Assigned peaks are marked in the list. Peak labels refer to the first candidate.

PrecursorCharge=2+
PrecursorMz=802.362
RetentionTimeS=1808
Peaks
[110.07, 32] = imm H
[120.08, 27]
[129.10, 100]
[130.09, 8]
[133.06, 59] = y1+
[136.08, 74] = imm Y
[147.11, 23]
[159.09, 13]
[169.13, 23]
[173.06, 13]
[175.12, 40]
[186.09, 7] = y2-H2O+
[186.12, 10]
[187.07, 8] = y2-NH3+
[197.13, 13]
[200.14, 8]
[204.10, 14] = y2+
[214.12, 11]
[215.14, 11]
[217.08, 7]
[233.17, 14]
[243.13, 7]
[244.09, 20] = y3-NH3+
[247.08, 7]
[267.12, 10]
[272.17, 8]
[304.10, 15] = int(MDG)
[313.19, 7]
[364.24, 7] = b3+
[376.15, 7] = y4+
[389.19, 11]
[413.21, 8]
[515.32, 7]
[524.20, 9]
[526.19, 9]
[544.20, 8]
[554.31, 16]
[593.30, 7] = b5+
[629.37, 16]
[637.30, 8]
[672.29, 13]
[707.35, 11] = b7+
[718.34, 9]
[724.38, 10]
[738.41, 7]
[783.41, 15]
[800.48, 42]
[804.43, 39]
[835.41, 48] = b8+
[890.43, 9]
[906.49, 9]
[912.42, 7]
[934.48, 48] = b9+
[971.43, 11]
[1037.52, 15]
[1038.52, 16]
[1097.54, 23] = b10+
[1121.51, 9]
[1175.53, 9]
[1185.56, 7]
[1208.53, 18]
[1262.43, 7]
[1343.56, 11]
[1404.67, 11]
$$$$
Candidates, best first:
  IIHDNGGQVYMDGAN, confident
Modifications: none
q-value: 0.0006

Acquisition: Digestion was done with trypsin. Fragmentation = HCD.